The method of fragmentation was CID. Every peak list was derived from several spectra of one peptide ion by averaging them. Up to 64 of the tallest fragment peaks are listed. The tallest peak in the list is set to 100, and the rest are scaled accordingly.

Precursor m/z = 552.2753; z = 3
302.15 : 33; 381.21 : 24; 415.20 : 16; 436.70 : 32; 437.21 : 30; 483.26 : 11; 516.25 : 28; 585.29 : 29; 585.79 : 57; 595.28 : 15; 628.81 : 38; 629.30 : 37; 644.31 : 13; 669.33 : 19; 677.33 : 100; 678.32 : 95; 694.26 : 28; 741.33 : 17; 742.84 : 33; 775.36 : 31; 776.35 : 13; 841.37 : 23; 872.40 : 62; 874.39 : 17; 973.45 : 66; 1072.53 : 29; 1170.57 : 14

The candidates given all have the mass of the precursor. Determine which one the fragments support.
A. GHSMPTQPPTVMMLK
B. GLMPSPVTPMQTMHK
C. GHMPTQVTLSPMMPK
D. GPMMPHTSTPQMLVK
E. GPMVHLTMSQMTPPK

B
How many b and y ions match? 0 for A, 13 for B, 2 for C, 0 for D and 0 for E.

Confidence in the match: very high
Matched peaks: b3 = 302.15, internal PSPV = 381.21, y3 = 415.20, y7^2+ = 436.70, y7^2+ 13C = 437.21, y4 = 516.25, y10^2+ = 585.29, y11^2+ = 628.81, y11^2+ 13C = 629.30, y5 = 644.31, y12^2+ = 677.33, y13^2+ = 742.84, y6 = 775.36, y7 = 872.40, y8 = 973.45, y9 = 1072.53